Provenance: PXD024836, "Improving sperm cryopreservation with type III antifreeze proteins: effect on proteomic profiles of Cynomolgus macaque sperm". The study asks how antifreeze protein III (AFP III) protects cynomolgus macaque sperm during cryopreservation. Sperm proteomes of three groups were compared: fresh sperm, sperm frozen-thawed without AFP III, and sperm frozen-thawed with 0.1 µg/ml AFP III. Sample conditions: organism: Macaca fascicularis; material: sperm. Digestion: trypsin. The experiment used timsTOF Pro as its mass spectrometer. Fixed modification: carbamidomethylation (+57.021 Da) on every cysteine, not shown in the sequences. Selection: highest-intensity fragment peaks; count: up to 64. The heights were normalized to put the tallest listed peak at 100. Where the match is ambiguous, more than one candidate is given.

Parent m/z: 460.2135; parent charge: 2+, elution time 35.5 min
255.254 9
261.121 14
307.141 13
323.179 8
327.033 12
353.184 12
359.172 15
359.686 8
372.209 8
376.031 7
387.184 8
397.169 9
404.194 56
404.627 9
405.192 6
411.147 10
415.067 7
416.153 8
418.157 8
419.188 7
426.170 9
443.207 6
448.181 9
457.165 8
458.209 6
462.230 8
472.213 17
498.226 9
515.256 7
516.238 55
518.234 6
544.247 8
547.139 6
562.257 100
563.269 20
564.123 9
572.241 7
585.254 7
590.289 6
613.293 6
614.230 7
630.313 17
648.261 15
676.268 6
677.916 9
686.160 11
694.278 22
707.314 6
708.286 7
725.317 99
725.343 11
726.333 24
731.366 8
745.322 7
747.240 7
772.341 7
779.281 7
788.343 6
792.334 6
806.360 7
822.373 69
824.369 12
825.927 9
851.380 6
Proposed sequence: PPYTGPCK
Estimated confidence: 98%
Alternatives: -
Calculated monoisotopic mass: 918.4269 Da
Share of listed intensity explained: 50%
Bonds covered: 5 of 7
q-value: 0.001
Order not fixed by the main ion series: T4-G5, C7-K8
Interpreted peaks:
* 261.121 = internal PY
* 307.141 = y2+
* 404.194 = y3+
* 416.153 = internal TGPC
* 419.188 = internal PYTG
* 498.226 = b5-H2O+
* 516.238 = b5+
* 544.247 = y5-H2O+
* 562.257 = y5+
* 613.293 = b6+
* 676.268 = internal PYTGPC
* 707.314 = y6-H2O+
* 708.286 = y6-NH3+
* 725.317 = y6+
* 822.373 = y7+